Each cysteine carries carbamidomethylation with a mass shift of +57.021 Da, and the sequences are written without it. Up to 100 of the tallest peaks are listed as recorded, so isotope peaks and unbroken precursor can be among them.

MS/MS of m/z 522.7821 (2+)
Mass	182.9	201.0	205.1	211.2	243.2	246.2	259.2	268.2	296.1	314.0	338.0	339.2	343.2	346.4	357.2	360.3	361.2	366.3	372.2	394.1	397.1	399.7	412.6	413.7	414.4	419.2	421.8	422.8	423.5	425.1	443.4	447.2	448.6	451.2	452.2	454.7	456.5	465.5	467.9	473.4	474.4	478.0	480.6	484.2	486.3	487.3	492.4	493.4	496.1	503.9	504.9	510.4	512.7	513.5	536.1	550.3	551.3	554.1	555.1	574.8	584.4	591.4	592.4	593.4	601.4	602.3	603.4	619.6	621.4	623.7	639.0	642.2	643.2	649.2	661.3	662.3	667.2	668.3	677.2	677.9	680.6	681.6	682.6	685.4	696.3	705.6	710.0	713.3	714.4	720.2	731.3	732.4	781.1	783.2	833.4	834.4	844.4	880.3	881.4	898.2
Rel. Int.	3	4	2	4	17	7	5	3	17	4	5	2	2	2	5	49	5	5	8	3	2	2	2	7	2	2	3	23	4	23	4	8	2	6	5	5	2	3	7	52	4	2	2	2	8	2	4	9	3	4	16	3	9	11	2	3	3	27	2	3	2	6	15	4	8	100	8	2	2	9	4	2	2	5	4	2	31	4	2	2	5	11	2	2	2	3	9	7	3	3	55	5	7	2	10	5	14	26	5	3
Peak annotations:
| m/z | ion |
|---|---|
| 201.0 | b2 |
| 246.2 | y2 |
| 296.1 | b3-H2O |
| 343.2 | y3-NH3 |
| 360.3 | y3 |
| 361.2 | y3 13C |
| 422.8 | y7++ |
| 425.1 | b4-H2O |
| 473.4 | y4 |
| 474.4 | y4 13C |
| 584.4 | y5-H2O |
| 602.3 | y5 |
| 603.4 | y5 13C |
| 685.4 | b6 |
| 713.3 | y6-H2O |
| 731.3 | y6 |
| 732.4 | y6 13C |
| 844.4 | y7 |
Assignment: EALEEINVK (prob. 0.99)
Modifications: none
Molecular formula: C45H77N11O17
Explained intensity: 46%
Cleavages seen: 6 of 8
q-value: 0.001
Observed mass: 1043.550 Da
Stretches of unproven order: E1-A2, V8-K9

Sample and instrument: The sample originates from Oryza sativa. Sample details: material: undifferentiated cultured cells; extract: tryptic digest. Proteins were cut into peptides with trypsin. Run on LTQ Orbitrap. Low-resolution MS/MS; allow 0.5 m/z on fragment masses.